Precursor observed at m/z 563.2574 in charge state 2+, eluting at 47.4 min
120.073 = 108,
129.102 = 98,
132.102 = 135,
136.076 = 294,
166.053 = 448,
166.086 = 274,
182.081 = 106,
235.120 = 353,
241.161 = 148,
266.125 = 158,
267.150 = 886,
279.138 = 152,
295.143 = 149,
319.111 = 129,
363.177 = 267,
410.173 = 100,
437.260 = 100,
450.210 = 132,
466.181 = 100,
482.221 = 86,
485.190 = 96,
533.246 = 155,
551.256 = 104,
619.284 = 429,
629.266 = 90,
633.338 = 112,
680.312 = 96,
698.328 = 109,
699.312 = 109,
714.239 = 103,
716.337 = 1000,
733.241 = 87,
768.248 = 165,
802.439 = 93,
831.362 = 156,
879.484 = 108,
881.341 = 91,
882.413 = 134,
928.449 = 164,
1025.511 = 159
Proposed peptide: FFDPHQSTF (prob. 99%)
Molecular formula: C54H68N12O15
Calculated monoisotopic mass: 1124.4927 Da
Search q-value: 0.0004
Source protein: Pecanex-like protein 3 (PCNX3, Q9H6A9)
Taxon: Homo sapiens
Neutral mass: 1124.500 Da
Residues the ladder does not order: Q6-T8
Annotation: 716.337: y6, 267.150: a2, 619.284: y5, 235.120: int. PH, 166.086: y1, 363.177: int. PHQ, 266.125: int. HQ, 831.362: y7, 295.143: b2, 450.210: int. PHQS, 698.328: y6-H2O, 699.312: y6-NH3, 551.256: int. PHQST, 410.173: b3, 482.221: y4

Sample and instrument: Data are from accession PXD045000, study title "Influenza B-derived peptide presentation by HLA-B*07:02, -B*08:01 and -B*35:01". Taxon: Homo sapiens. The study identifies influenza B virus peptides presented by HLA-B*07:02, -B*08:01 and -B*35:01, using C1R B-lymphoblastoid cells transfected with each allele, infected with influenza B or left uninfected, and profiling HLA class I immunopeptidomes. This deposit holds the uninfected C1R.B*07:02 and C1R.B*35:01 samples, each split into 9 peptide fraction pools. Conditions of this sample: strain: C1R.B*35:01; material: B-lymphoblastoid cells; genotype: transfected with HLA-B*35:01; treatment: uninfected; extract: HLA class I peptides immunopurified with W6/32 antibody; fraction: pool 9. The spectra come from peptides that were not subjected to protease digestion. Instrument for these spectra: Q Exactive.